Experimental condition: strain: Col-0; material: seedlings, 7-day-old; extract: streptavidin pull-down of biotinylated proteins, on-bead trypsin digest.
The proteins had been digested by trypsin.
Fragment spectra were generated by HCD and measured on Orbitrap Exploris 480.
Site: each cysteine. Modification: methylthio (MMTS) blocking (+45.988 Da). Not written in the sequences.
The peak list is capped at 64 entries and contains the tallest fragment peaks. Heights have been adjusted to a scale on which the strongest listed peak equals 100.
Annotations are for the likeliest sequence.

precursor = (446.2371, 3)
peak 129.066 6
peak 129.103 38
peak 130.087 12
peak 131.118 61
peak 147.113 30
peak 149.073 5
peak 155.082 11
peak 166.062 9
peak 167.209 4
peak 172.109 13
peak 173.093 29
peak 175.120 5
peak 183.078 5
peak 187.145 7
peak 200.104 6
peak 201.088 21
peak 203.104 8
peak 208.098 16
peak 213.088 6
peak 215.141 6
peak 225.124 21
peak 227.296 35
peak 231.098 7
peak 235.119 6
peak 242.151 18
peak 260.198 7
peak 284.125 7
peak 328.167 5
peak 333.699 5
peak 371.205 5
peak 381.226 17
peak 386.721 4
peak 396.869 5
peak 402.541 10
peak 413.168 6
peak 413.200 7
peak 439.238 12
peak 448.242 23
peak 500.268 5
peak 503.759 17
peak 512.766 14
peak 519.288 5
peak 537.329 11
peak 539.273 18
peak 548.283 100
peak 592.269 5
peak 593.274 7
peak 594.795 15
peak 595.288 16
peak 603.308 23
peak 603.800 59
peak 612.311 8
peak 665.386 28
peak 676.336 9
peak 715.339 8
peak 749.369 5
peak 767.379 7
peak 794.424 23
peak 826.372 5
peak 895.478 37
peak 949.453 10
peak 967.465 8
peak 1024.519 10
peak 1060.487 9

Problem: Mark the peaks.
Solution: y1-H2O = 129.103; y1-NH3 = 130.087; y1 = 147.113; internal-QA-CO = 172.109; internal-AE-CO = 173.093; internal-AE-H2O = 183.078; internal-QA = 200.104; internal-AE = 201.088; internal-ET-CO = 203.104; internal-ET-H2O = 213.088; b2-NH3 = 225.124; internal-ET = 231.098; internal-PH = 235.119; b2 = 242.151; y3 = 381.226; y7-H2O^2 = 439.238; y7^2 = 448.242; y8-H2O^2 = 503.759; y8^2 = 512.766; y4 = 537.329; y9-H2O^2 = 539.273; y9^2 = 548.283; y10-H2O^2 = 603.308; y10-NH3^2 = 603.800; y10^2 = 612.311; y5 = 665.386; y6 = 794.424; y7 = 895.478; y8 = 1024.519

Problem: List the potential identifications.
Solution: LQAETEQRPHK (almost certain, 99%)